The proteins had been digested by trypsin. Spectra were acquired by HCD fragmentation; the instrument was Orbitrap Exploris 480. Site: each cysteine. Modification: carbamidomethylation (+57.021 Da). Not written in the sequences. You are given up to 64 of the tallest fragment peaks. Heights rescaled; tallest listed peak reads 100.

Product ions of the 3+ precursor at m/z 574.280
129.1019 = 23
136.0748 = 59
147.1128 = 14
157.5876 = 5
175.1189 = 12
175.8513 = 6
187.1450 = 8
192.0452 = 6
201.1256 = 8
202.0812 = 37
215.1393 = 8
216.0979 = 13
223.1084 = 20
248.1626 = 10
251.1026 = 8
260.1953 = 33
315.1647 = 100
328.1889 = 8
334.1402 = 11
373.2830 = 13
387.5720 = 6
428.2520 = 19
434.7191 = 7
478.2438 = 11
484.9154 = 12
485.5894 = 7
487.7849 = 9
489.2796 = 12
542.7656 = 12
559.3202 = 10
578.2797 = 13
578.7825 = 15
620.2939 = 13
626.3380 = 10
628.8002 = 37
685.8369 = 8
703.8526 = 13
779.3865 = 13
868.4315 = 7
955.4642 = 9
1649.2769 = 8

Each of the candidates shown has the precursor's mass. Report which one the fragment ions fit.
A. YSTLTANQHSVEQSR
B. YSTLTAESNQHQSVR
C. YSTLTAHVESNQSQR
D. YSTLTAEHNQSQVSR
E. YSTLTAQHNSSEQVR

YSTLTAESNQHQSVR (B). Count of matched b and y ions: 6 for A, 12 for B, 6 for C, 9 for D and 6 for E.

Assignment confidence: secure
Annotation: 136.0748 -> immonium Y, 175.1189 -> y1, 223.1084 -> a2, 251.1026 -> b2, 315.1647 -> int QSV, 334.1402 -> b3-H2O, 434.7191 -> y7++, 478.2438 -> y8++, 489.2796 -> y4, 542.7656 -> y9++, 578.2797 -> y10++, 578.7825 -> y10++ iso1, 620.2939 -> y11-NH3++, 626.3380 -> y5, 628.8002 -> y11++, 779.3865 -> y14++, 868.4315 -> y7, 955.4642 -> y8